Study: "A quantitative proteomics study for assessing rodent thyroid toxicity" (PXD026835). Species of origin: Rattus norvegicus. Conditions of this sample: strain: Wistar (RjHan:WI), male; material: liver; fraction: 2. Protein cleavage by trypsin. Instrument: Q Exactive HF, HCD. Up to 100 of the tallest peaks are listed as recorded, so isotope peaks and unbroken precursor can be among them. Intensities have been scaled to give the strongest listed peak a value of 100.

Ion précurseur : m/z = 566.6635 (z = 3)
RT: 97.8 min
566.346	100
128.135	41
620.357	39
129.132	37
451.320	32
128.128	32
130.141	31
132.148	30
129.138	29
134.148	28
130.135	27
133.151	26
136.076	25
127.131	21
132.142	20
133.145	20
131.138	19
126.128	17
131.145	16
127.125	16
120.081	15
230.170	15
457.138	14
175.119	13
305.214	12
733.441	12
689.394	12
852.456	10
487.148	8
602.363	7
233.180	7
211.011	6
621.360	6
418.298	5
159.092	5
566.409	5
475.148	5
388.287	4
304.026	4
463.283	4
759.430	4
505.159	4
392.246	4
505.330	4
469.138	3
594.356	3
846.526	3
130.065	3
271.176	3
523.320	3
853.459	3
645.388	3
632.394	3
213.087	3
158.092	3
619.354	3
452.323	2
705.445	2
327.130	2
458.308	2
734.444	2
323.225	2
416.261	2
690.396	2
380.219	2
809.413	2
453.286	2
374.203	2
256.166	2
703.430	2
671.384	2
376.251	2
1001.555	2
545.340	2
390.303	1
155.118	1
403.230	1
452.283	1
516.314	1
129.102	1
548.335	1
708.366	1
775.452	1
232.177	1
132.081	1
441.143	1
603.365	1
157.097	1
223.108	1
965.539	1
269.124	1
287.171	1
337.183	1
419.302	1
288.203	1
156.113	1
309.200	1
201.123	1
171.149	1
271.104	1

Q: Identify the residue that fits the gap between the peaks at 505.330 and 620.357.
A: Here the gap is 115.027, a match for aspartate (D) with its residue mass of 115.027.

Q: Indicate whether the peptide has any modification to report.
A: Yes, report a TMTpro tag on the N-terminus.

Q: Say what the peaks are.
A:
175.119 y1 +R
288.203 y2 +L
458.308 y4 +GI
545.340 y5 +S
602.363 y6 +G
689.394 y7 +S
852.456 y8 +Y
965.539 y9 +L
392.246 b1 +[TMTpro]-S
505.330 b2 +L
620.357 b3 +D
733.441 b4 +I
846.526 b5 +L
158.092 y1-NH3
271.176 y2-NH3
671.384 y7-H2O
705.445 a4
136.076 Imm-Y
305.214 intact tag
126.128 tag reporter
127.125 tag reporter
127.131 tag reporter
128.128 tag reporter
128.135 tag reporter
129.132 tag reporter
129.138 tag reporter
130.135 tag reporter
130.141 tag reporter
131.138 tag reporter
131.145 tag reporter
132.142 tag reporter
132.148 tag reporter
133.145 tag reporter
133.151 tag reporter
134.148 tag reporter
603.365 y6 isotope
621.360 b3 isotope
690.396 y7 isotope
734.444 b4 isotope
853.459 y8 isotope

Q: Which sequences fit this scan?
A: [TMTpro]-SLDILYSGSGILR - very strong, 99%

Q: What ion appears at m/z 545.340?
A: What appears at m/z 545.340 is y5, namely the last 5 residues (SGILR), charge 1+.

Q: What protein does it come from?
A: Microsomal triglyceride transfer protein large subunit (Mttp, D4A1W8), residues 632 to 644.

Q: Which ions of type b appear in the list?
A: b1, b2, b3, b4 and b5.